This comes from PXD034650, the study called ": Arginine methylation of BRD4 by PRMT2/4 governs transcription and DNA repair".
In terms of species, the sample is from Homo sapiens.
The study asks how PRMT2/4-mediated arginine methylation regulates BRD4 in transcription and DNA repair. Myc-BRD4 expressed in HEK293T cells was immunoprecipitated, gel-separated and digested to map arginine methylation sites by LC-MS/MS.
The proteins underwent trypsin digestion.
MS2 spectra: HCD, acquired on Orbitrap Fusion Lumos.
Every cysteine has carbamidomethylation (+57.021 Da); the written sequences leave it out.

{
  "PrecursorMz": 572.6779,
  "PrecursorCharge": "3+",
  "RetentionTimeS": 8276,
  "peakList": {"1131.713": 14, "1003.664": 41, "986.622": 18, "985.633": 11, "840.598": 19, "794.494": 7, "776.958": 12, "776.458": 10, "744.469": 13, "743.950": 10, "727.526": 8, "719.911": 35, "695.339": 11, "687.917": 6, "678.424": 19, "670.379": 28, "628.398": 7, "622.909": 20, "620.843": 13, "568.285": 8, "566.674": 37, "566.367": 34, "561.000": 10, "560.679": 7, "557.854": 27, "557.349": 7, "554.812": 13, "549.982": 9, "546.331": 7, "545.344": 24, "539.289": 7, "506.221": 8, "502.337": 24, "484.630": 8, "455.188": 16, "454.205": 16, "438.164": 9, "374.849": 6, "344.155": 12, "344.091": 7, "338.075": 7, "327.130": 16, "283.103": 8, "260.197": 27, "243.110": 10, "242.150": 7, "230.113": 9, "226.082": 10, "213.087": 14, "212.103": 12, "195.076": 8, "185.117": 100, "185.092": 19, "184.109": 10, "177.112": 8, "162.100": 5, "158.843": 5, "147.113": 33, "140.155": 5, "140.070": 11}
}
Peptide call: QTNQLQYLLRVVLK
P(correct): 99%
Mods: none; Molecular formula: C78H134N22O21; Error: +1.4 ppm; Backbone bonds with an ion: 10 of 13; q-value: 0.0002; Organism: Homo sapiens; Neutral mass: 1715.012 Da
Fragment ions:
147.113 → y1 +K
260.197 → y2 +L
727.526 → y6
840.598 → y7 +L
1003.664 → y8 +Y
502.337 → y8++
1131.713 → y9 +Q
566.367 → y9++
622.909 → y10++ +L
743.950 → y12++ +NQ
794.494 → y13++ +T
230.113 → b2 +QT
344.155 → b3 +N
986.622 → y8-NH3
557.854 → y9-NH3++
678.424 → y11-NH3++
212.103 → b2-H2O
213.087 → b2-NH3
327.130 → b3-NH3
454.205 → b4-H2O
455.188 → b4-NH3
695.339 → b6-H2O
620.843 → b10-H2O++
670.379 → b11-H2O++
719.911 → b12-H2O++
776.458 → b13-H2O++
776.958 → b13-NH3++
566.674 → parent-H2O+++
242.150 → QL internal
243.110 → NQ internal